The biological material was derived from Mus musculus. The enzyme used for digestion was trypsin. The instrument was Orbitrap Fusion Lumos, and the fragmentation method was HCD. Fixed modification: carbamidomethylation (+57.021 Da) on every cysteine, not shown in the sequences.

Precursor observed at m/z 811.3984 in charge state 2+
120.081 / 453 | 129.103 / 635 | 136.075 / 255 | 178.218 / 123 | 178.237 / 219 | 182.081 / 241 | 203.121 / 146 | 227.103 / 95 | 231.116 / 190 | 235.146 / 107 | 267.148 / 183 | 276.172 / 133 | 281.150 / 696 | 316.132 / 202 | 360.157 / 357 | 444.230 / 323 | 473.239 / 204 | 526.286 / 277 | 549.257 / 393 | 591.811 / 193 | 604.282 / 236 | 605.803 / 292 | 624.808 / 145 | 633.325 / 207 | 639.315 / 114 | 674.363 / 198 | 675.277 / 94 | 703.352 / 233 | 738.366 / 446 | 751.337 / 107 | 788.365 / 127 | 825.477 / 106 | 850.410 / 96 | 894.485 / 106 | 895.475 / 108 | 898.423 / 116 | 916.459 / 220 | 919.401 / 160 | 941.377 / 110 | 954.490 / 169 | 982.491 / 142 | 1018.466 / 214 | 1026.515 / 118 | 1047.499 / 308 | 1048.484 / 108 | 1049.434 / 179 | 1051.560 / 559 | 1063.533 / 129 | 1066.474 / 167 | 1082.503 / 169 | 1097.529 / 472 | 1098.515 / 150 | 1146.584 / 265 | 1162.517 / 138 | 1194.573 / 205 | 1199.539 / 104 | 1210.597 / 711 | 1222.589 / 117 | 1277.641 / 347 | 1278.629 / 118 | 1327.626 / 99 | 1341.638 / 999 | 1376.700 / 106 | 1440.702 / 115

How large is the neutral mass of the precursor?
1620.782 Da, calculated as (m/z − 1.00728) × 2.

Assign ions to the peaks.
182.081 = y1, 281.150 = y2, 1199.539 = y10, 1327.626 = y11, 738.366 = b6, 982.491 = b8, 1097.529 = b9, 549.257 = b9(2+), 1210.597 = b10, 605.803 = b10(2+), 1341.638 = b11, 1440.702 = b12, 674.363 = b6-CH4SO, 1277.641 = b11-CH4SO, 1376.700 = b12-CH4SO, 267.148 = a2, 954.490 = a8, 316.132 = int PAM(ox), 360.157 = int PFD, 444.230 = int KPAM(ox), 473.239 = int PFDL, 604.282 = int PFDLM, 675.277 = int PAM(ox)PFD, 703.352 = int PFDLMV, 120.081 = immonium F, 136.075 = immonium Y

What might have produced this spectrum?
FFKPAM(ox)PFDLMVY (confident)

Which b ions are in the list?
b6, b8, b9, b10, b11 and b12.

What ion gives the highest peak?
m/z 1341.638: b11, the first 11 residues (FFKPAMPFDLM), charge 1+.